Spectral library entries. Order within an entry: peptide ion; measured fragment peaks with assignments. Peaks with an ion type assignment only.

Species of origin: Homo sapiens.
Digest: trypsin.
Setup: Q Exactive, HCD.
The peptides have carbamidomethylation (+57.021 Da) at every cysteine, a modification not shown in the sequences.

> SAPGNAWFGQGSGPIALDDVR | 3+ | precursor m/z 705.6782
688.359 : 1.000 [y(6)]
274.186 : 0.814 [y(2)]
617.323 : 0.427 [y(5)]
898.498 : 0.393 [y(8)]
955.517 : 0.297 [y(9)]
1099.571 : 0.271 [y(11)]
340.160 : 0.249 [int APGN]
801.444 : 0.237 [y(7)]
269.123 : 0.220 [int PGN]
504.239 : 0.201 [y(4)]
183.148 : 0.184 [int PI-CO]
389.210 : 0.157 [y(3)]
175.118 : 0.135 [y(1)]
155.081 : 0.133 [int PG]
449.751 : 0.128 [y(8) 2+]
673.306 : 0.126 [int PGNAWF]
526.239 : 0.119 [int PGNAW]
480.219 : 0.097 [b(6)-H2O]
1284.657 : 0.094 [y(13)]
186.086 : 0.072 [int NA]
159.091 : 0.057 [immonium W]
1431.716 : 0.049 [y(14)]
211.143 : 0.048 [int PI]
282.180 : 0.048 [int PIA]
257.160 : 0.043 [y(2)-NH3]
684.308 : 0.042 [b(7)]
667.285 : 0.040 [b(7)-NH3]
410.165 : 0.040 [b(5)-NH3]
Confidence: confident, 99%

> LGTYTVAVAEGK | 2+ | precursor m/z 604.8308
86.097 : 1.000 [immonium L/I]
136.076 : 0.743 [immonium Y]
129.102 : 0.387 [y(1)-H2O]
574.317 : 0.383 [y(6)]
171.112 : 0.337 [b(2)]
204.134 : 0.334 [y(2)]
774.432 : 0.317 [y(8)]
404.214 : 0.278 [y(4)]
143.118 : 0.266 [a(2)]
84.081 : 0.258 [immonium K-NH3]
147.113 : 0.236 [y(1)]
673.387 : 0.213 [y(7)]
272.158 : 0.189 [b(3)]
237.122 : 0.184 [int TY-CO]
254.150 : 0.169 [b(3)-H2O]
201.123 : 0.157 [int TV]
333.178 : 0.155 [y(3)]
159.076 : 0.154 [int GT]
315.165 : 0.151 [y(3)-H2O]
503.282 : 0.151 [y(5)]
84.045 : 0.147 [immonium E-H2O]
173.128 : 0.146 [int TV-CO]
130.086 : 0.141 [y(1)-NH3]
247.107 : 0.119 [int TY-H2O]
937.487 : 0.103 [y(9)]
186.123 : 0.098 [y(2)-H2O]
1095.555 : 0.096 [y(11)]
102.055 : 0.094 [immonium E]
244.165 : 0.092 [a(3)]
242.149 : 0.089 [int AVA]
265.118 : 0.088 [int TY]
Confidence: confident, 99%

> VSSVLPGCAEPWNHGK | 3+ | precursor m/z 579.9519
738.367 : 1.000 [y(6)]
626.779 : 0.658 [y(11) 2+]
256.128 : 0.573 [b(3)-H2O]
1252.545 : 0.452 [y(11)]
159.091 : 0.411 [immonium W]
159.112 : 0.399 [a(2)]
187.107 : 0.394 [b(2)]
129.102 : 0.298 [y(1)-H2O]
315.111 : 0.286 [int PGC]
147.113 : 0.285 [y(1)]
683.329 : 0.274 [y(12) 2+]
515.191 : 0.267 [int PGCAE]
274.140 : 0.247 [b(3)]
341.192 : 0.234 [y(3)]
1155.495 : 0.230 [y(10)]
204.134 : 0.165 [y(2)]
130.086 : 0.155 [y(1)-NH3]
455.236 : 0.154 [y(4)]
938.450 : 0.150 [y(8)]
721.342 : 0.142 [y(6)-NH3]
Confidence: confident, 99%